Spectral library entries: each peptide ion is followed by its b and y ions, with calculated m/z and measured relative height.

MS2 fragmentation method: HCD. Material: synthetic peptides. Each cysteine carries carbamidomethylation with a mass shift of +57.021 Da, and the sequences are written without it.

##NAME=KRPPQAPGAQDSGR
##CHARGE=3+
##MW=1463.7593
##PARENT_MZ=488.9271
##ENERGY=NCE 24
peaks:
285.203 : 42 b2
304.187 : 42 b5^2+
319.172 : 83 y3
339.706 : 333 b6^2+
388.232 : 83 b7^2+
394.188 : 999 y8^2+
429.707 : 125 y9^2+
434.199 : 83 y4
452.262 : 83 b9^2+
516.291 : 42 b10^2+
562.258 : 125 y5
573.804 : 83 b11^2+
590.789 : 291 y12^2+
607.367 : 83 b5
633.295 : 42 y6
668.839 : 42 y13^2+
678.405 : 375 b6
690.317 : 125 y7
787.369 : 375 y8
858.406 : 83 y9
//

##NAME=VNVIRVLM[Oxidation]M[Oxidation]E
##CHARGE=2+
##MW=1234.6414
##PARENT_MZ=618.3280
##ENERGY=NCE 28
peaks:
214.119 : 999 b2
295.096 : 629 y2
313.187 : 519 b3
442.131 : 390 y3
471.284 : 120 b8^2+
582.372 : 170 b5
794.525 : 460 b7
810.385 : 290 y6
923.469 : 609 y7
941.560 : 450 b8
1022.537 : 460 y8
1136.580 : 180 y9
//

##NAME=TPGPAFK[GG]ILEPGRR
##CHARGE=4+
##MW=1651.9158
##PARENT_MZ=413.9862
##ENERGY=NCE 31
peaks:
130.085 : 20 y3^3+
175.119 : 130 y1
199.108 : 70 b2
243.151 : 539 y4^2+
256.129 : 20 b3
307.672 : 70 y5^2+
353.182 : 20 b4
364.214 : 569 y6^2+
407.216 : 20 b7^2+
410.575 : 20 y9^3+
420.756 : 999 y7^2+
424.219 : 60 b5
466.605 : 200 y11^3+
485.294 : 210 y4
485.612 : 70 y12^3+
517.963 : 110 y13^3+
541.825 : 250 y8^2+
571.287 : 20 b6
614.337 : 40 y5
615.359 : 200 y9^2+
633.348 : 20 b11^2+
650.878 : 190 y10^2+
699.404 : 270 y11^2+
727.421 : 30 y6
727.915 : 220 y12^2+
813.425 : 10 b7
//

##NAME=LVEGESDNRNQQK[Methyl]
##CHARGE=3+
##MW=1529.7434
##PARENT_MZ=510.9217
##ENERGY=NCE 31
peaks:
161.128 : 20 y1
213.160 : 90 b2
401.220 : 80 y6^2+
502.249 : 60 y8^2+
566.771 : 20 y9^2+
595.281 : 260 y10^2+
659.803 : 999 y11^2+
709.337 : 200 y12^2+
801.433 : 10 y6
//

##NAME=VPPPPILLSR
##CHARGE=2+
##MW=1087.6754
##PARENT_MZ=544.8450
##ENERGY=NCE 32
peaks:
197.128 : 200 b2
294.181 : 20 b3
349.732 : 50 y6^2+
398.258 : 380 y7^2+
446.784 : 390 y8^2+
488.319 : 20 y4
495.311 : 559 y9^2+
698.456 : 130 y6
795.509 : 280 y7
892.561 : 999 y8
989.614 : 30 y9
//

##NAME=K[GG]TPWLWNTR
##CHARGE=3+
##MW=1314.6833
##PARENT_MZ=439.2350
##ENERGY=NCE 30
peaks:
175.119 : 120 y1
276.167 : 80 y2
288.648 : 30 y4^2+
314.166 : 20 b4^2+
344.193 : 100 b2
345.190 : 30 y5^2+
390.210 : 490 y3
441.246 : 20 b3
486.756 : 40 y7^2+
576.289 : 999 y4
627.325 : 180 b4
689.373 : 370 y5
740.409 : 80 b5
875.452 : 90 y6
972.505 : 30 y7
//

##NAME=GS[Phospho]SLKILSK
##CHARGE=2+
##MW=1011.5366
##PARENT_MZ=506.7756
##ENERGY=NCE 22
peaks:
147.113 : 709 y1
225.027 : 70 b2
234.145 : 999 y2
347.229 : 470 y3
394.766 : 979 y7^2+
425.143 : 100 b4
460.313 : 769 y4
588.408 : 549 y5
666.322 : 110 b6
701.492 : 290 y6
779.406 : 130 b7
788.524 : 100 y7
//

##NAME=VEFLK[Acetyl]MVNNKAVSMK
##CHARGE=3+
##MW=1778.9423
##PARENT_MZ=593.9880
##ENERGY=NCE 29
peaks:
147.113 : 140 y1
229.118 : 669 b2
278.153 : 40 y2
365.185 : 200 y3
376.187 : 100 b3
389.218 : 20 y7^2+
446.239 : 60 y8^2+
464.254 : 40 y4
495.774 : 50 y9^2+
535.291 : 80 y5
561.294 : 250 y10^2+
646.347 : 709 y11^2+
663.386 : 50 y6
702.889 : 390 y12^2+
776.423 : 999 y13^2+
777.429 : 300 y7
790.417 : 50 b6
840.944 : 310 y14^2+
891.472 : 200 y8
990.540 : 160 y9
1121.581 : 220 y10
1291.686 : 80 y11
//

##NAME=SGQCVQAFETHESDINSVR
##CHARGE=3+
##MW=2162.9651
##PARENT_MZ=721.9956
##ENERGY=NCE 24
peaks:
145.061 : 106 b2
175.119 : 30 y1
273.119 : 197 b3
433.150 : 166 b4
475.262 : 30 y4
528.757 : 61 y9^2+
532.218 : 121 b5
579.281 : 106 y10^2+
588.346 : 61 y5
643.802 : 136 y11^2+
660.277 : 45 b6
687.791 : 15 b12^2+
703.373 : 30 y6
717.336 : 379 y12^2+
731.314 : 61 b7
752.855 : 515 y13^2+
790.405 : 106 y7
816.884 : 818 y14^2+
866.418 : 590 y15^2+
878.383 : 30 b8
919.448 : 91 y8
946.434 : 999 y16^2+
1010.463 : 30 y17^2+
1056.507 : 45 y9
1157.555 : 30 y10
1433.666 : 15 y12
//

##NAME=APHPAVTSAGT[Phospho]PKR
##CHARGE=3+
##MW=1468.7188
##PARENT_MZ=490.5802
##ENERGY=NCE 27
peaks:
169.097 : 206 b2
175.119 : 159 y1
200.637 : 143 y3^2+
306.156 : 397 b3
355.173 : 63 y6^2+
398.689 : 79 y7^2+
400.267 : 174 y3
403.209 : 32 b4
449.213 : 79 y8^2+
498.747 : 79 y9^2+
573.314 : 63 b6
582.792 : 999 y11^2+
638.302 : 111 y5
651.322 : 190 y12^2+
709.339 : 48 y6
761.394 : 48 b8
796.371 : 95 y7
897.419 : 127 y8
996.487 : 48 y9
//

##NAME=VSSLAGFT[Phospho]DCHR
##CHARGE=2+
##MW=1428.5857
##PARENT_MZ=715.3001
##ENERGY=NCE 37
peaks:
175.119 : 729 y1
187.108 : 260 b2
274.140 : 160 b3
312.178 : 150 y2
458.261 : 60 b5
472.209 : 999 y3
486.673 : 70 y7^2+
522.192 : 90 y8^2+
587.235 : 490 y4
972.339 : 170 y7
1043.376 : 170 y8
//

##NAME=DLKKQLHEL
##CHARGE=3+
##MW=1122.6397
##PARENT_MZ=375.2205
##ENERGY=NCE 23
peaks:
132.102 : 178 y1
229.118 : 71 b2
384.224 : 71 y6^2+
398.203 : 71 y3
432.259 : 500 b7^2+
448.272 : 999 y7^2+
496.780 : 571 b8^2+
504.814 : 250 y8^2+
511.287 : 71 y4
639.346 : 36 y5
767.441 : 36 y6
//